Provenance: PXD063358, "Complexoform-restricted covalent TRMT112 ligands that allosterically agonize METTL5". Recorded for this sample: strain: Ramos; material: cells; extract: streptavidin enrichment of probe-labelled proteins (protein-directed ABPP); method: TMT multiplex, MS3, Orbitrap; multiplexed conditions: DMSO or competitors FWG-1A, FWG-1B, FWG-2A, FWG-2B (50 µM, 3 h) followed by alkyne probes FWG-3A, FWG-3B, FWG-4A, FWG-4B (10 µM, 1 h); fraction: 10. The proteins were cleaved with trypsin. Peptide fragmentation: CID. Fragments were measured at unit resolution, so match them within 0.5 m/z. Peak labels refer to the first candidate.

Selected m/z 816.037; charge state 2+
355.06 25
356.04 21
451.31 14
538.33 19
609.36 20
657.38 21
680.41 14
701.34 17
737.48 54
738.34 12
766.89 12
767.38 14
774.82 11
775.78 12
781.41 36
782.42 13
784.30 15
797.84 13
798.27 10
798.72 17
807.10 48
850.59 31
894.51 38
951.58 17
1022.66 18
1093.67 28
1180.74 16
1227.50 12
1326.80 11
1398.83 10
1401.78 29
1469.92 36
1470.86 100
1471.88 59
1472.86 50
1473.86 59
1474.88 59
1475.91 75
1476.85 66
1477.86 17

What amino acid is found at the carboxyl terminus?
Lysine, written K.

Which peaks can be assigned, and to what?
- 451.31: y(1)
- 538.33: y(2)
- 609.36: y(3)
- 680.41: y(4)
- 781.41: y(5)
- 894.51: y(6)
- 737.48: b(1)
- 850.59: b(2)
- 951.58: b(3)
- 1022.66: b(4)
- 1093.67: b(5)
- 1180.74: b(6)
- 807.10: p-18^2+
- 738.34: b(1) M+1
- 782.42: y(5) M+1

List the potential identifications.
(tmtpro)-K(tmtpro)ITAASK(tmtpro) (99%)